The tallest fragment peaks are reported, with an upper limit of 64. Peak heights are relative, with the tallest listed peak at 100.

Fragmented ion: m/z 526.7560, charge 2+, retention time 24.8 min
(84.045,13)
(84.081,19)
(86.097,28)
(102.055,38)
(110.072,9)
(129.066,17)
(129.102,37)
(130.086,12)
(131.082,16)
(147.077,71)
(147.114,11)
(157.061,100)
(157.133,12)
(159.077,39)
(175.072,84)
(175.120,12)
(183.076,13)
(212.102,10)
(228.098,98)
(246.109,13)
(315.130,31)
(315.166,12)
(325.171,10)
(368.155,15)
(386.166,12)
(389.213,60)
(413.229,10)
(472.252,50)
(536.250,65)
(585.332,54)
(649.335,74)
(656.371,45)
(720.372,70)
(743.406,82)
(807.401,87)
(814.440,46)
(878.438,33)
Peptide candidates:
- SSASAIM[Oxidation]GNAK, probability 99%
PTMs: oxidation on M7; Molecular formula: C41H73N13O17S; Calculated mass: 1051.4968 Da; Mass error: +0.6 ppm; Explained intensity: 86%; Bond coverage: 7 of 10
Peak assignments: 157.061 [b2-H2O], 228.098 [b3-H2O], 807.401 [y8], 175.072 [b2], 743.406 [y8-CH4SO], 649.335 [y6], 147.077 [a2], 720.372 [y7], 536.250 [y5], 389.213 [y4], 472.252 [y5-CH4SO], 814.440 [y9-CH4SO], 656.371 [y7-CH4SO], 159.077 [SA internal], 129.102 [y1-H2O], 878.438 [y9], 315.130 [b4-H2O], 86.097 [imm L/I], 84.081 [imm K-NH3], 131.082 [SA-CO internal], 246.109 [b3], 315.166 [y3-NH3], 130.086 [y1-NH3], 386.166 [b5-H2O], 147.114 [y1], 325.171 [y6(2+)]

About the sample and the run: The peptides result from digestion with trypsin. Measured on Q Exactive Plus.